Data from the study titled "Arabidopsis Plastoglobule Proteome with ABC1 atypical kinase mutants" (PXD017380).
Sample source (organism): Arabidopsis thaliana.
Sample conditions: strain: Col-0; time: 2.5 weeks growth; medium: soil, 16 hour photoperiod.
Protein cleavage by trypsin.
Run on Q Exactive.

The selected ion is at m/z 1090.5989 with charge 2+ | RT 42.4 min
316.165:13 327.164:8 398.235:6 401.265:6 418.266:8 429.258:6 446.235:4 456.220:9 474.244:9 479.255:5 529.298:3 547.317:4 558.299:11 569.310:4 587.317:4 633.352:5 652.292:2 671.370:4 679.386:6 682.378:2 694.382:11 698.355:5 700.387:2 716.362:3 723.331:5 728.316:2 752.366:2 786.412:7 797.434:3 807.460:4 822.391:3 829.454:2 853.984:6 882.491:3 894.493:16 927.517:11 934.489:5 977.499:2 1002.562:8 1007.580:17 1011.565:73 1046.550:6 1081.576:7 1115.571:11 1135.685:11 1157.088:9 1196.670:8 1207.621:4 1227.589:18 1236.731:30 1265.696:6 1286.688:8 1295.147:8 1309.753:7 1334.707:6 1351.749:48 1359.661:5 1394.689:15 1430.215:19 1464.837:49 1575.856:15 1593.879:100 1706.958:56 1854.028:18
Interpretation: SAPAFIELDTKLSIFETGIK
Posterior probability: 99%
Lower-ranked matches: none
Modified residues: none | Elemental formula: C101H162N22O31 | Monoisotopic mass: 2179.1776 Da | Precursor error: +2.6 ppm | Backbone bonds with an ion: 14 of 19 | Measured neutral mass: 2179.183 Da | Residues whose order the peaks leave open: S1-A2, P3-A4, T17-K20
Peak labels: 316.165 internal PAF; 327.164 b4; 418.266 y4; 456.220 b5-H2O; 474.244 b5; 529.298 y5-H2O; 547.317 y5; 569.310 b6-H2O; 587.317 b6; 694.382 y6; 698.355 b7-H2O; 716.362 b7; 797.434 y14²⁺; 807.460 y7; 829.454 b8; 853.984 y15²⁺; 894.493 y8; 927.517 y16²⁺; 1002.562 y18-H2O²⁺; 1007.580 y9; 1011.565 y18²⁺; 1081.576 precursor-H2O²⁺; 1135.685 y10; 1236.731 y11; 1286.688 b12; 1334.707 y12-NH3; 1351.749 y12; 1464.837 y13; 1575.856 y14-H2O; 1593.879 y14; 1706.958 y15; 1854.028 y16